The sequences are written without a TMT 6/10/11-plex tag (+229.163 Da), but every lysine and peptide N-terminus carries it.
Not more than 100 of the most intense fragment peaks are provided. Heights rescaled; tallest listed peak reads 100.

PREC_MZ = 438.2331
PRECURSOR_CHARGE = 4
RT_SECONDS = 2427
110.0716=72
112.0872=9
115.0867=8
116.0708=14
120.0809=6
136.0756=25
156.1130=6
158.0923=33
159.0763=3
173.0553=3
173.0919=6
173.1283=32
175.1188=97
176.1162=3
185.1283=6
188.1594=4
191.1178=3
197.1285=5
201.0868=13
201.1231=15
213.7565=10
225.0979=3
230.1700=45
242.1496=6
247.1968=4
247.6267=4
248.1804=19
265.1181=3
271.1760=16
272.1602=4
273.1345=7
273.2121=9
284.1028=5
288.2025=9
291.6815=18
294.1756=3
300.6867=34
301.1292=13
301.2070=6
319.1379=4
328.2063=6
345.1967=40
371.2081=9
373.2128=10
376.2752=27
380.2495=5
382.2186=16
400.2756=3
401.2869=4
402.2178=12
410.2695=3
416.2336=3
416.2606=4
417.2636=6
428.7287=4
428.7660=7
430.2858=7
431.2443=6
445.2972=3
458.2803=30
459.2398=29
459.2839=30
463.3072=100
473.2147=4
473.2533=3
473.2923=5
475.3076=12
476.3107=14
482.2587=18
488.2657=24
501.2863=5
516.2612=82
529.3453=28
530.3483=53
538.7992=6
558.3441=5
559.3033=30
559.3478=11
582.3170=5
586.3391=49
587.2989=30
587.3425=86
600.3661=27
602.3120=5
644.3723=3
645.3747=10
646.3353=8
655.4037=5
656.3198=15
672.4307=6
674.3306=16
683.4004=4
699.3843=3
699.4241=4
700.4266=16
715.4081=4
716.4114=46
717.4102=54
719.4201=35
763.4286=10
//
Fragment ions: 376.2752 is y1 +K, 463.3072 is y2 +S, 600.3661 is y3 +H, 300.6867 is y3^2, 763.4286 is y4 +Y, 382.2186 is y4^2, 482.2587 is y6^2 +AE, 538.7992 is y7^2 +L, 582.3170 is y8^2 +S, 345.1967 is b1 +D, 402.2178 is b2 +G, 459.2398 is b3 +G, 516.2612 is b4 +G, 587.2989 is b5 +A, 674.3306 is b6 +S, 445.2972 is y2-18, 291.6815 is y3-18^2, 373.2128 is y4-18^2, 473.2533 is y6-18^2, 656.3198 is b6-18, 488.2657 is a4, 559.3033 is a5, 646.3353 is a6, 272.1602 is int(ASL), 110.0716 is imm(H), 136.0756 is imm(Y), 230.1700 is tag ion
Best match: DGGGASLAEYHSK, probability 0.99
Modifications: only the fixed ones
Theoretical neutral mass: 1748.9099 Da
Error: -3.8 ppm
Protein's organism: Equus caballus
Measured neutral mass: 1748.903 Da

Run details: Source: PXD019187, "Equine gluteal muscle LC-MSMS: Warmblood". The sample was taken from Equus caballus. The sample: strain: Warmblood; material: gluteus medius muscle; mixed groups: myofibrillar myopathy and control horses in one TMT10 set; extract: RIPA buffer protein extract, tryptic peptides. Digestion protease: trypsin. Mass spectrometer used: Q Exactive HF.